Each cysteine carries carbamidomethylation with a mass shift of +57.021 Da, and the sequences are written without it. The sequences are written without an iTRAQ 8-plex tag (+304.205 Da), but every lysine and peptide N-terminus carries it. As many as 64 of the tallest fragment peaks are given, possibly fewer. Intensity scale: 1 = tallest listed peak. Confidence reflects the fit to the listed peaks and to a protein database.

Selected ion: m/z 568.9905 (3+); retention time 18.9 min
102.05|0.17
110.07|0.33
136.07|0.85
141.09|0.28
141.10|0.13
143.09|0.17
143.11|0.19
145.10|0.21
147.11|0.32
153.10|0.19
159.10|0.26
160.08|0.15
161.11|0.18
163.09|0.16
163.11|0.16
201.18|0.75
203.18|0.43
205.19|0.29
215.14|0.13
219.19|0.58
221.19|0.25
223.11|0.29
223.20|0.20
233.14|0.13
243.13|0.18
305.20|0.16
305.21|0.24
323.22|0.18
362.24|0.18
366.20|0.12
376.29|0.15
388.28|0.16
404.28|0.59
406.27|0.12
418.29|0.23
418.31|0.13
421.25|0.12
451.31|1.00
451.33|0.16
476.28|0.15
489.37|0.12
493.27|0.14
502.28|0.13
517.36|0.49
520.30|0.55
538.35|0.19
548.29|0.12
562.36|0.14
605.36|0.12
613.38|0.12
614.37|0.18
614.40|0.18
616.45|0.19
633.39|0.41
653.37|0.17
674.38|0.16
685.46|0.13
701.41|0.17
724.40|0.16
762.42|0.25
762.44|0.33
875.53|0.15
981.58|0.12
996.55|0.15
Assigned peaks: 451.31 is y1, 614.37 is y2, 701.41 is y3, 520.30 is b2, 633.39 is b3, 762.44 is b4, 875.53 is b5, 136.07 is imm Y, 305.21 is whole tag
Peptide: TNLELESYK
Reliability: 99%
Molecular formula: C62[13C]14H125N17[15N]2O24; Calculated monoisotopic mass: 1703.9555 Da; Mass error: -3.4 ppm; Backbone bonds with an ion: 7 of 8; Observed mass: 1703.950 Da; Residues the ladder does not order: T1-N2

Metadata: Taxon: Arachis hypogaea. Experimental condition: run type: fraction series; material: shell; extract: high-pH reversed-phase peptide fraction; itraq channels: mixed treatment conditions. Peptides were generated by digestion with trypsin. Spectra from TripleTOF 5600.